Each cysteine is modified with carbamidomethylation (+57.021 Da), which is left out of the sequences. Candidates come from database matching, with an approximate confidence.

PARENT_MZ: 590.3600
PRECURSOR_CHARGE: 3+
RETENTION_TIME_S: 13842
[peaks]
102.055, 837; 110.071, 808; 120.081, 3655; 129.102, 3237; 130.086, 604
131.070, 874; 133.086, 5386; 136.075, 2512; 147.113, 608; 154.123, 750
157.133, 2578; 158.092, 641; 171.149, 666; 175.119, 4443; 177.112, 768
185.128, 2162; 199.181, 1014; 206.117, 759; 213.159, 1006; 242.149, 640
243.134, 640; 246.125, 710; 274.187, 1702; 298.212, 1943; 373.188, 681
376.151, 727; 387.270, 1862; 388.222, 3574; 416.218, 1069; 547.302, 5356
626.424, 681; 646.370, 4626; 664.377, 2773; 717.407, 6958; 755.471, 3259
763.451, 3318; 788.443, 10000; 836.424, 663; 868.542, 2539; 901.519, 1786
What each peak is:
175.119,y1 +R
274.187,y2 +V
387.270,y3 +L
547.302,y4 +C
646.370,y5 +V
717.407,y6 +A
788.443,y7 +A
901.519,y8 +L
626.424,b6
755.471,b7 +E
868.542,b8 +L
158.092,y1-NH3
157.133,int(AL-CO)
185.128,int(AL)
213.159,int(LV)
242.149,int(AAV)
243.134,int(LE)
298.212,int(LLA)
373.188,int(VCL)
102.055,imm. E
Peptide: TKALVLELLAAVCLVR - 98%
PTMs: only the fixed ones
Molecular formula: C80H145N21O21S
Calculated mass: 1768.0645 Da
Error: -3.6 ppm
Intensity explained: 61%
Cleavages seen: 10 of 15
Order not shown by the fragments: T1-L6

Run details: The sample was obtained from Homo sapiens. Peptides were produced with trypsin as the protease. MS2 fragmentation method: HCD.